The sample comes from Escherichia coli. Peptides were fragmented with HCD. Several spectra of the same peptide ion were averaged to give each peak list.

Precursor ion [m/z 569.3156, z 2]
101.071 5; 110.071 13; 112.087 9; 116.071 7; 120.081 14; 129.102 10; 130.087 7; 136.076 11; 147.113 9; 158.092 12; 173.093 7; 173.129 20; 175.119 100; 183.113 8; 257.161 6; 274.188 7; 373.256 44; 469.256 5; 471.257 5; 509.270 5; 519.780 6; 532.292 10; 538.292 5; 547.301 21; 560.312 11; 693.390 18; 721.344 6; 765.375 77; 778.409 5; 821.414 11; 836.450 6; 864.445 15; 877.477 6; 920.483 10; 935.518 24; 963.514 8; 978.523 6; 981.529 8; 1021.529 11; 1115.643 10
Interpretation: VTVQSLDVVR, carrying a sodium ion in place of a proton (+21.982 Da) at an undetermined site (99%)
From protein: Large ribosomal subunit protein uL3 (rplC, P60438) | Location: 170-179 | Taxon: Escherichia coli
Ion assignments:
Q immonium 101.071
R-NH3 immonium 112.087
y1-NH3 158.092
a2 173.129
y1 175.119
b2-H2O 183.113
y2-NH3 257.161
y2 274.188
y3 373.256
y8++ 469.256
y9++ 519.780
precursor-H2O++ 560.312
b7 765.375
y7-NH3 821.414
a8 836.450
b8 864.445
y8-NH3 920.483
a9 935.518
b9 963.514
y9-NH3 1021.529